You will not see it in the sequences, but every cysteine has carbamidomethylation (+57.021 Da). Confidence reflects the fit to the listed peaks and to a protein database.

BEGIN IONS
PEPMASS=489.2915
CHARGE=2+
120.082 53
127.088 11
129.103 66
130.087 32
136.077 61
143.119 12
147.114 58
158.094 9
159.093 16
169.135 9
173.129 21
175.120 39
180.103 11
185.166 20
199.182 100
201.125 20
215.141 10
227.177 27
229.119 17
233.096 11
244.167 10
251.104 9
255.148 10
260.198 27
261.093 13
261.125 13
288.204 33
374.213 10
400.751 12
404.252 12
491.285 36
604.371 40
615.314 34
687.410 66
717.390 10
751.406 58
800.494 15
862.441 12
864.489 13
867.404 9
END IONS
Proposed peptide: IIM[Oxidation]ISGSIK, 0.99
Molecular formula: C43H80N10O13S; Error: +5.9 ppm; Explained intensity: 54%; Bonds covered: 7 of 8; Neutral mass: 976.568 Da
Explained peaks: y1-H2O+ (129.103), y1-NH3+ (130.087), y1+ (147.114), a2+ (199.182), b2+ (227.177), y2+ (260.198), b3+ (374.213), y4+ (404.252), y5+ (491.285), y6+ (604.371), y7-CH4SO+ (687.410), y7+ (751.406), y8-CH4SO+ (800.494), y8+ (864.489)

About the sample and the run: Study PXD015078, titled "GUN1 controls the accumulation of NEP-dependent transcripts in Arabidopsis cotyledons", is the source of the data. Sample organism: Arabidopsis thaliana. Experimental condition: strain: Col-0; genotype: wild type; material: seedlings (cotyledons); treatment: lincomycin; time: 6 days after sowing; extract: soluble protein fraction. Cleaved with trypsin. The experiment used Q Exactive as its mass spectrometer.